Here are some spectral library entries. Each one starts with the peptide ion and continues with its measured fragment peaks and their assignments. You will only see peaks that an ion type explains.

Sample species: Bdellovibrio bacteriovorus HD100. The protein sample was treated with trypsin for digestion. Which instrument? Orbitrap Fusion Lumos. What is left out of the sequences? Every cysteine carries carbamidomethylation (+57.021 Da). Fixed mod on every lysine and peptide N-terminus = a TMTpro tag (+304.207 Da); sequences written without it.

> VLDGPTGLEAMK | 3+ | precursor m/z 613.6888
	{"mz": 291.68, "int": 7} (y2 2+)
	{"mz": 305.21, "int": 24} (whole tag)
	{"mz": 376.29, "int": 6} (a1)
	{"mz": 403.23, "int": 12} (y9 3+)
	{"mz": 404.28, "int": 29} (b1)
	{"mz": 451.32, "int": 100} (y1)
	{"mz": 517.37, "int": 39} (b2)
	{"mz": 582.36, "int": 66} (y2)
	{"mz": 632.39, "int": 50} (b3)
	{"mz": 653.40, "int": 80} (y3)
	{"mz": 689.41, "int": 84} (b4)
	{"mz": 782.44, "int": 31} (y4)
	{"mz": 926.52, "int": 10} (b7-H2O)
	{"mz": 944.54, "int": 63} (b7)
	{"mz": 1057.62, "int": 8} (b8)
Reliability: very strong, 99%

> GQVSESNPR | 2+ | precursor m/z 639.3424
	{"mz": 175.12, "int": 18} (y1)
	{"mz": 255.14, "int": 62} (y2-NH3)
	{"mz": 272.17, "int": 54} (y2)
	{"mz": 369.19, "int": 29} (y3-NH3)
	{"mz": 386.21, "int": 16} (y3)
	{"mz": 473.24, "int": 100} (y4)
	{"mz": 490.29, "int": 37} (b2)
	{"mz": 589.36, "int": 39} (b3)
	{"mz": 689.32, "int": 31} (y6)
	{"mz": 788.39, "int": 17} (y7)
	{"mz": 805.44, "int": 27} (b5)
	{"mz": 892.47, "int": 33} (b6)
	{"mz": 916.44, "int": 25} (y8)
	{"mz": 1006.52, "int": 54} (b7)
Reliability: very strong, 99%

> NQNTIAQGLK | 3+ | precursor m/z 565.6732
	{"mz": 200.10, "int": 11} (int AQ)
	{"mz": 216.10, "int": 2} (int NT)
	{"mz": 257.12, "int": 8} (int AQG)
	{"mz": 282.70, "int": 2} (y2 2+)
	{"mz": 305.21, "int": 19} (whole tag)
	{"mz": 419.26, "int": 29} (b1)
	{"mz": 451.32, "int": 100} (y1)
	{"mz": 547.31, "int": 45} (b2)
	{"mz": 621.42, "int": 73} (y3)
	{"mz": 633.36, "int": 3} (a3)
	{"mz": 644.33, "int": 4} (b3-NH3)
	{"mz": 661.36, "int": 43} (b3)
	{"mz": 732.46, "int": 18} (y4-NH3)
	{"mz": 734.41, "int": 12} (a4)
	{"mz": 744.39, "int": 37} (b4-H2O)
	{"mz": 749.48, "int": 18} (y4)
	{"mz": 762.40, "int": 70} (b4)
	{"mz": 820.52, "int": 27} (y5)
	{"mz": 847.49, "int": 3} (a5)
	{"mz": 857.47, "int": 5} (b5-H2O)
	{"mz": 875.49, "int": 11} (b5)
	{"mz": 876.49, "int": 12} (b5 iso1)
	{"mz": 946.53, "int": 14} (b6)
Reliability: very strong, 99%